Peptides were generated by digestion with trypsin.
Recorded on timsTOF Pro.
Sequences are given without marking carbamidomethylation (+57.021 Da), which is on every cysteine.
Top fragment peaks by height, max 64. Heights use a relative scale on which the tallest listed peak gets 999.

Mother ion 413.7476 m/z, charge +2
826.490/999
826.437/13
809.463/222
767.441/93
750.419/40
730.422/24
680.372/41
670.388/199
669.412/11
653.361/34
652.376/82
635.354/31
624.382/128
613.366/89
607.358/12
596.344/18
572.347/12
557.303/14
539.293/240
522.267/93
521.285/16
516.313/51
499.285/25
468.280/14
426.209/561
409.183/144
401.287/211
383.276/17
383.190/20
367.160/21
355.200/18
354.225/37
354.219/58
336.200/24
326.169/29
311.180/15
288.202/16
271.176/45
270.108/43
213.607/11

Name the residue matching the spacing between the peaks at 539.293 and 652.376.
Here the gap is 113.083, a match for leucine or isoleucine (L/I) with its residue mass of 113.084.

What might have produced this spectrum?
  RGPDILR [confident, 99%]

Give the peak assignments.
288.20: y2, 401.29: y3, 516.31: y4, 613.37: y5, 670.39: y6, 311.18: b3, 426.21: b4, 213.61: b4++, 539.29: b5, 652.38: b6, 271.18: y2-NH3, 383.28: y3-H2O, 499.29: y4-NH3, 596.34: y5-NH3, 653.36: y6-NH3, 409.18: b4-NH3, 521.29: b5-H2O, 522.27: b5-NH3, 635.35: b6-NH3, 624.38: a6, 826.49: precursor, 270.11: GPD internal, 326.17: PDI internal, 383.19: GPDI internal

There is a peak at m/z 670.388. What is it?
m/z 670.388 = y6; the last 6 residues (GPDILR), charge 1+.

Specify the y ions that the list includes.
y2, y3, y4, y5 and y6.